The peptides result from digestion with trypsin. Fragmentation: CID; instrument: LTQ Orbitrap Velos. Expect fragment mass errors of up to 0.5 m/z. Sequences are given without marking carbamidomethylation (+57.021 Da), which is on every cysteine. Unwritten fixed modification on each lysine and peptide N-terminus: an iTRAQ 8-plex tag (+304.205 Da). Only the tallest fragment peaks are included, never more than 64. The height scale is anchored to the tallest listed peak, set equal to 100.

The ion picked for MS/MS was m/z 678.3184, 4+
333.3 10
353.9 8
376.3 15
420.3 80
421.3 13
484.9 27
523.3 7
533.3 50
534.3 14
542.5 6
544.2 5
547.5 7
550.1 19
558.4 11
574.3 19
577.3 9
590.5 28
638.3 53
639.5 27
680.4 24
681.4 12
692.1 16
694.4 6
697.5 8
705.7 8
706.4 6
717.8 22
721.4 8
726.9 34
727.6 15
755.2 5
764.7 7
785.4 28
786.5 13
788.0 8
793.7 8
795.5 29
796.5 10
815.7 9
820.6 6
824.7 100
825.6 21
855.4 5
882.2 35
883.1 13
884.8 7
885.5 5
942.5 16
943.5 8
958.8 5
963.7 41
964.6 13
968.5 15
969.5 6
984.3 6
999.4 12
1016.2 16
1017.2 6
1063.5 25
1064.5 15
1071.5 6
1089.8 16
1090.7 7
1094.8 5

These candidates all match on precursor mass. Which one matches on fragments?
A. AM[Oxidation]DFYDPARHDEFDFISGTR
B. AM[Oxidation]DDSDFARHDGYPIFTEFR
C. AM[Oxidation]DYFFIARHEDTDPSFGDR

Option A. Matched ions (b and y): 29 for A, 5 for B and 10 for C.

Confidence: firm, 99%
Peaks accounted for:
| m/z | ion |
|---|---|
| 333.3 | y3 |
| 376.3 | b1 |
| 420.3 | y4 |
| 421.3 | y4 iso1 |
| 523.3 | b2 |
| 533.3 | y5 |
| 534.3 | y5 iso1 |
| 638.3 | b3 |
| 639.5 | b3 iso1 |
| 680.4 | y6 |
| 681.4 | y6 iso1 |
| 694.4 | b9 2+ |
| 726.9 | b15 3+ |
| 785.4 | b4 |
| 786.5 | b4 iso1 |
| 795.5 | y7 |
| 796.5 | y7 iso1 |
| 820.6 | b11 2+ |
| 824.7 | y14 2+ |
| 882.2 | y15 2+ |
| 942.5 | y8 |
| 943.5 | y8 iso1 |
| 963.7 | y16 2+ |
| 1016.2 | b14 2+ |
| 1063.5 | b6 |
| 1064.5 | b6 iso1 |
| 1071.5 | y9 |
| 1089.8 | b15 2+ |